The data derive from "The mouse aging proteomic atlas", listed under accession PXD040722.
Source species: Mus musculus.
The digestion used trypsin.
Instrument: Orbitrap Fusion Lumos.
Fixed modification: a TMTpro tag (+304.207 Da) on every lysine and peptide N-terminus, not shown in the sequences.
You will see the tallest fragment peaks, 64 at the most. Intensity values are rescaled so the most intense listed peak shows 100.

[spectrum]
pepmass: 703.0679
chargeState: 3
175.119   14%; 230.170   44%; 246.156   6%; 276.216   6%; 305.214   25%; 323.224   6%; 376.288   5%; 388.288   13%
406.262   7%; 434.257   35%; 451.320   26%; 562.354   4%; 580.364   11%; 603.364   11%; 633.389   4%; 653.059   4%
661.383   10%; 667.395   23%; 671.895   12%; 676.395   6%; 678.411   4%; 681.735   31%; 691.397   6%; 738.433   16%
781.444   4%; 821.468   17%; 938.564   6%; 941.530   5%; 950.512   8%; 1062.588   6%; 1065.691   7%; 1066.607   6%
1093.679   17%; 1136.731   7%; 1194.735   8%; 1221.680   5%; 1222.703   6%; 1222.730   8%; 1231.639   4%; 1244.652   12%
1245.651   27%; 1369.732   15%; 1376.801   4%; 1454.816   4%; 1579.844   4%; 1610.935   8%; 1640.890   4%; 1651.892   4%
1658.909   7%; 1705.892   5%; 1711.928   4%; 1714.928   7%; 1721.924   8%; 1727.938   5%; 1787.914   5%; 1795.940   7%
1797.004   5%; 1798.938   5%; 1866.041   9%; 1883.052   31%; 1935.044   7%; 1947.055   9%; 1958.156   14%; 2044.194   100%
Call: ELNKEM(ox)ASEK
How sure: 0.99
PTMs: oxidation on M6 | Formula: C72[13C]21H158N16[15N]6O29S | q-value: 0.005 | Protein: Ribosome-binding protein 1 (Rrbp1, Q99PL5) | Location: 928-937 | Organism: Mus musculus | Neutral mass: 2106.182 Da
Peak assignments: 305.21 is cleaved tag, 406.26 is a1, 434.26 is b1, 451.32 is y1, 562.35 is y2-18, 580.36 is y2, 633.39 is a3, 661.38 is b3, 667.40 is y3, 676.40 is int. NKE, 681.74 is prec-64^3+, 738.43 is y4, 821.47 is y5-64, 950.51 is y6-64, 1065.69 is a4, 1093.68 is b4, 1194.74 is a5, 1222.73 is b5, 1376.80 is b7-64